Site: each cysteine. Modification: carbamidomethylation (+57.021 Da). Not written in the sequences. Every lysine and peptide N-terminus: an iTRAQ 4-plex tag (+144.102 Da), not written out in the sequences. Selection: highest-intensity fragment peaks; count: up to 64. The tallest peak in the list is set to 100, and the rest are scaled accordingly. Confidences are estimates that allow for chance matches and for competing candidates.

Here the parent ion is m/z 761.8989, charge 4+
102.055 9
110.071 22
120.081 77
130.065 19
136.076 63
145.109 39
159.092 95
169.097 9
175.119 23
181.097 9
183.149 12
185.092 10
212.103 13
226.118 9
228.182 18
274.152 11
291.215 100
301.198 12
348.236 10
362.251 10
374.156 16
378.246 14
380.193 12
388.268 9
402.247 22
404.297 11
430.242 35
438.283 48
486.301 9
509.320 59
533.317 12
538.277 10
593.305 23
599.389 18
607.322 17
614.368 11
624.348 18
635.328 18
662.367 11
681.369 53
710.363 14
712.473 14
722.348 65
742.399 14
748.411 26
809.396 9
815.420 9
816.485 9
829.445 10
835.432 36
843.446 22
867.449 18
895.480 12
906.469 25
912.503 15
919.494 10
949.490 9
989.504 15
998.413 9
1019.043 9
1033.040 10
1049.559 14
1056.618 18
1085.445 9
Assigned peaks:
291.215  y1
438.283  y2
509.320  y3
624.348  y4
681.369  y5
867.449  y6
274.152  b1
430.242  b3
593.305  b4
722.348  b5
835.432  b6
906.469  b7
843.446  b12++
1033.040  b17++
607.322  y4-NH3
989.504  b8-H2O
402.247  a3
169.097  int PA
212.103  int PGG
226.118  int GPA
380.193  int PGGPA
102.055  Imm-E
120.081  Imm-F
136.076  Imm-Y
159.092  Imm-W
145.109  intact tag
Suggested sequence: EGVYELATFQMKPGGPALWGN[Deamidated]AFK, 99%
Monoisotopic mass: 3043.5843 Da
Mass error: -5.8 ppm
Intensity explained: 65%
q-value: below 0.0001
Protein match: Protein NipSnap homolog 3B (Nipsnap3b, Q9CQE1)
Location: 143-166
Order taken from the database: G2-V3, T8-K12, P13-A17

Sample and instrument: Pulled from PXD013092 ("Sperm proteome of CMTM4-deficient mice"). The sample under study is from Mus musculus. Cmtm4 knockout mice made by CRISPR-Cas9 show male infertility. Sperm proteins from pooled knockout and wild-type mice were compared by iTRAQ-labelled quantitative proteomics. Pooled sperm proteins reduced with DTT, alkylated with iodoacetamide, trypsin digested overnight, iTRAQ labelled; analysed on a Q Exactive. Conditions of this sample: material: sperm; itraq mix: Cmtm4 knockout and wild type. The proteins had been digested by trypsin. Spectrometer: Q Exactive.